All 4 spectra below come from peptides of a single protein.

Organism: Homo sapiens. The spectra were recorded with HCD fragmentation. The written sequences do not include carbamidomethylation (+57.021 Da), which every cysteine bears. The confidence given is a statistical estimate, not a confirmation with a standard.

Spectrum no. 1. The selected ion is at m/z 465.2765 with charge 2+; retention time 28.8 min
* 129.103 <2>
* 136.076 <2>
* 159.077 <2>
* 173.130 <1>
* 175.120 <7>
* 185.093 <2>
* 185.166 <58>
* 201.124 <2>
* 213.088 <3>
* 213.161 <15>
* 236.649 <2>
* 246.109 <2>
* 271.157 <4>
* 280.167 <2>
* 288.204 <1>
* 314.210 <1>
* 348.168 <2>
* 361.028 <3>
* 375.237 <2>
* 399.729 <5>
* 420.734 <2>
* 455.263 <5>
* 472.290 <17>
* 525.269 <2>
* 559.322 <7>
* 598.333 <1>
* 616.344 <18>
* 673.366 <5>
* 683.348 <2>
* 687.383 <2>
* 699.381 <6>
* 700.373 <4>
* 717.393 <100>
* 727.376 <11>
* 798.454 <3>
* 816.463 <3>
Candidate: LVTGSPSIR - high, 99%
Peaks accounted for: 159.077 -> internal TG, 173.130 -> internal VT-28, 175.120 -> y1, 185.093 -> internal SP, 185.166 -> a2, 201.124 -> internal VT, 213.161 -> b2, 236.649 -> y4^2, 246.109 -> internal TGS, 271.157 -> y5-18^2, 280.167 -> y5^2, 288.204 -> y2, 314.210 -> b3, 375.237 -> y3, 399.729 -> y8-18^2, 455.263 -> y4-17, 472.290 -> y4, 559.322 -> y5, 598.333 -> y6-18, 616.344 -> y6, 699.381 -> y7-18, 700.373 -> y7-17, 717.393 -> y7, 798.454 -> y8-18, 816.463 -> y8

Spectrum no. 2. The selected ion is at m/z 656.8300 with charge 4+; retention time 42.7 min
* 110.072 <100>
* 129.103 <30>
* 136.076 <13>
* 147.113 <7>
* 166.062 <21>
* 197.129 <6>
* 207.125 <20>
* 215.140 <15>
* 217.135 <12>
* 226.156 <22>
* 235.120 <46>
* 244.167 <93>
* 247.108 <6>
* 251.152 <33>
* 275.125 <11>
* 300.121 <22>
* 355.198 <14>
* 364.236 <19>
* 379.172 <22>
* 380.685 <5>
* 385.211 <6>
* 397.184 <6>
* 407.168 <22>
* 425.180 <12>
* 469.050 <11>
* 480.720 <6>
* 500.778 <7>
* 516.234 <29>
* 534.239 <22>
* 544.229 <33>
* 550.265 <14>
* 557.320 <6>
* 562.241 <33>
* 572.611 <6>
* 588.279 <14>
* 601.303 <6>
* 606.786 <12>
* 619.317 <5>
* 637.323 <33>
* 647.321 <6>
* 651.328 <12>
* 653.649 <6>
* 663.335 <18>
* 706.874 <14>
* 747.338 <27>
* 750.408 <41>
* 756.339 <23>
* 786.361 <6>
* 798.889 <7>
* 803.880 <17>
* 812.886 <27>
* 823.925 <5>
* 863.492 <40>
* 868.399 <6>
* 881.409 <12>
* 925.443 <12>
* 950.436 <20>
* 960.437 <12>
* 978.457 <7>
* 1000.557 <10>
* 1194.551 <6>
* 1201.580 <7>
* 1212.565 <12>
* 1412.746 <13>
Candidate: ESAHHPFTAPHPSDIHLLYTEPK - high, 99%
Peaks accounted for: 110.072 -> Imm-H, 129.103 -> y1-18, 136.076 -> Imm-Y, 147.113 -> y1, 207.125 -> internal HP-28, 226.156 -> y2-18, 235.120 -> internal HP, 244.167 -> y2, 251.152 -> internal IH, 275.125 -> internal HH, 300.121 -> internal PSD, 355.198 -> y3-18, 364.236 -> internal IHL, 397.184 -> a4, 407.168 -> b4-18, 425.180 -> b4, 480.720 -> b9-18^2, 500.778 -> y8^2, 544.229 -> b5-18, 550.265 -> internal PSDIH, 557.320 -> y9^2, 562.241 -> b5, 606.786 -> b11^2, 619.317 -> y5-18, 637.323 -> y5, 647.321 -> internal PHPSDI, 651.328 -> internal PFTAPH, 663.335 -> b18^3, 706.874 -> y12^2, 747.338 -> b14-18^2, 750.408 -> y6, 756.339 -> b14^2, 803.880 -> b15-18^2, 812.886 -> b15^2, 823.925 -> y14^2, 863.492 -> y7, 881.409 -> b16^2, 960.437 -> b9-18, 978.457 -> b9, 1000.557 -> y8, 1194.551 -> b11-18, 1212.565 -> b11, 1412.746 -> y12

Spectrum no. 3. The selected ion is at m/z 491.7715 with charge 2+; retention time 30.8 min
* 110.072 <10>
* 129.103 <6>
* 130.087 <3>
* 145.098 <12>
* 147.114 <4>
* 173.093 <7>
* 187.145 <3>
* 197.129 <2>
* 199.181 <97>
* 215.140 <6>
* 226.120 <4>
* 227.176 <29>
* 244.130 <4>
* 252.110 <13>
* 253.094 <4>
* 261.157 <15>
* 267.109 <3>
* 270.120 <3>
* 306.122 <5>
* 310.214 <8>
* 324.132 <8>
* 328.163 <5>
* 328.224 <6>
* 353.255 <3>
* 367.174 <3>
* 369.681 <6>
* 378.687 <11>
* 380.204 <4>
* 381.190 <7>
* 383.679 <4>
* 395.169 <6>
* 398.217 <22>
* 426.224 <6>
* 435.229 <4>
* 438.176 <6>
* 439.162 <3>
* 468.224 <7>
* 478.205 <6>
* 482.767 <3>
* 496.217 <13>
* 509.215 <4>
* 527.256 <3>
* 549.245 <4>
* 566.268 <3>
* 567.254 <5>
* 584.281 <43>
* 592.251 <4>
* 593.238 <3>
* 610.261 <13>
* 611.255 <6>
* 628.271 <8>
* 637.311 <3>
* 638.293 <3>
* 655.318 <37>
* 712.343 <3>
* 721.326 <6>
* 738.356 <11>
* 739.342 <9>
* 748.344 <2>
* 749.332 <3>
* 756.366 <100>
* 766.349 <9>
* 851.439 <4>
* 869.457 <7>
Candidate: LLTAGEHNK - high, 99%
Peaks accounted for: 110.072 -> Imm-H, 129.103 -> y1-18, 130.087 -> y1-17, 145.098 -> internal TA-28, 147.114 -> y1, 173.093 -> internal TA, 187.145 -> internal LT-28, 197.129 -> internal LT-18, 199.181 -> a2, 215.140 -> internal LT, 227.176 -> b2, 244.130 -> y2-17, 252.110 -> internal HN, 261.157 -> y2, 267.109 -> internal EH, 306.122 -> internal GEH-18, 310.214 -> b3-18, 324.132 -> internal GEH, 328.163 -> y6^2, 328.224 -> b3, 369.681 -> y7-18^2, 378.687 -> y7^2, 380.204 -> y3-18, 381.190 -> y3-17, 395.169 -> internal AGEH, 398.217 -> y3, 426.224 -> y8-18^2, 435.229 -> y8^2, 438.176 -> internal GEHN, 482.767 -> p-18^2, 527.256 -> y4, 566.268 -> y5-18, 567.254 -> y5-17, 584.281 -> y5, 637.311 -> y6-18, 638.293 -> y6-17, 655.318 -> y6, 738.356 -> y7-18, 739.342 -> y7-17, 756.366 -> y7, 851.439 -> y8-18, 869.457 -> y8

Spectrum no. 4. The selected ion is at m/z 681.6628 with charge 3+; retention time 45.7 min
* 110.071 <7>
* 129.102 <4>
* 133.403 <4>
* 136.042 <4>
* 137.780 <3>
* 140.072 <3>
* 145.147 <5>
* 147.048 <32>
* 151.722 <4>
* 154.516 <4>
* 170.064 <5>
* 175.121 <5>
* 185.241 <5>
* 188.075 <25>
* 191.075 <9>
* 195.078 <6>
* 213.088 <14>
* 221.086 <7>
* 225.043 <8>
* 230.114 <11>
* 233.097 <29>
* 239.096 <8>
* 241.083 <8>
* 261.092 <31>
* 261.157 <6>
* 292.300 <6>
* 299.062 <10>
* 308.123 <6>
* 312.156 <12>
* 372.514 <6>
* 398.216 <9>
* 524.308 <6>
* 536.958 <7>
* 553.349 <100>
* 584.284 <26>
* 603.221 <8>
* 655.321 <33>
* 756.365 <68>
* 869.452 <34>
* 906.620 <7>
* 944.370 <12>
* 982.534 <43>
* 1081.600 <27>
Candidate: METQEEDVVLLTAGEHNK - high, 99%
Peaks accounted for: 110.071 -> Imm-H, 129.102 -> y1-18, 230.114 -> internal TQ, 233.097 -> a2, 261.092 -> b2, 261.157 -> y2, 398.216 -> y3, 584.284 -> y5, 655.321 -> y6, 756.365 -> y7, 869.452 -> y8, 944.370 -> b8-18, 982.534 -> y9, 1081.600 -> y10

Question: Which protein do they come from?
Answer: Aspartate--tRNA ligase, mitochondrial (DARS2, Q6PI48).

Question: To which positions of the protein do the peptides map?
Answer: METQEEDVVLLTAGEHNK (430-447), LLTAGEHNK (439-447), ESAHHPFTAPHPSDIHLLYTEPK (498-520), LVTGSPSIR (591-599).

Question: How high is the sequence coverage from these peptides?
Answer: Coverage by residue: 50 of 645 (8%).